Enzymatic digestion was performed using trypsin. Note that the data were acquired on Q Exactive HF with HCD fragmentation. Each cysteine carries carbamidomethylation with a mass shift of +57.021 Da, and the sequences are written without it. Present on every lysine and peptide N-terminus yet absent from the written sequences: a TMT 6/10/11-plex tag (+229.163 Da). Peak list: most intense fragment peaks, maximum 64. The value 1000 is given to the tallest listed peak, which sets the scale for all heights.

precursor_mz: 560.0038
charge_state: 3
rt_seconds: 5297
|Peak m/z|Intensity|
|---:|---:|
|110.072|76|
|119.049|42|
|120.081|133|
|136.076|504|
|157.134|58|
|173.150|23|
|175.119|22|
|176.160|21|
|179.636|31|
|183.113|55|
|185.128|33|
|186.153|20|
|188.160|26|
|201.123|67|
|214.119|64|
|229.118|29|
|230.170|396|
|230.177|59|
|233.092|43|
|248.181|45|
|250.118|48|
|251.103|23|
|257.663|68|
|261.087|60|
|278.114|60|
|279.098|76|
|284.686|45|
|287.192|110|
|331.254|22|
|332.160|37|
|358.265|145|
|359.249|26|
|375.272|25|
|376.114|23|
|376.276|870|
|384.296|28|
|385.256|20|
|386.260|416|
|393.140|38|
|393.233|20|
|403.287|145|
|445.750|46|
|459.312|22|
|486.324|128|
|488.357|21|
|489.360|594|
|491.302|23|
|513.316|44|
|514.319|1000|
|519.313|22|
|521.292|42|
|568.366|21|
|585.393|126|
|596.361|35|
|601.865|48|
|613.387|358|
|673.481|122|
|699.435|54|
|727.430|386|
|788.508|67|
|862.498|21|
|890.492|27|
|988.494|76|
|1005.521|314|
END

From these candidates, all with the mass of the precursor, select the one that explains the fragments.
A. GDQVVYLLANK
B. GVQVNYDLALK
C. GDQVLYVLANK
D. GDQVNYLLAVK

B; GVQVNYDLALK. Matching b and y ions: 2 for A, 11 for B, 2 for C and 2 for D.

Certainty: 99%
Explained peaks:
mz,ion
514.32,b3
376.28,y1
489.36,y2
136.08,immonium Y
386.26,b2
230.17,cleaved tag
727.43,b5
613.39,b4
1005.52,b7
358.27,a2
486.32,a3
585.39,a4
673.48,y4
287.19,b1
279.10,YD internal
988.49,b7-NH3
788.51,y5
201.12,DL-CO internal
214.12,VN internal
278.11,NY internal
157.13,LA-CO internal
699.44,a5
250.12,NY-CO internal
393.14,NYD internal
596.36,b4-NH3
185.13,LA internal
229.12,DL internal
890.49,b6
359.25,y1-NH3
251.10,YD-CO internal
862.50,a6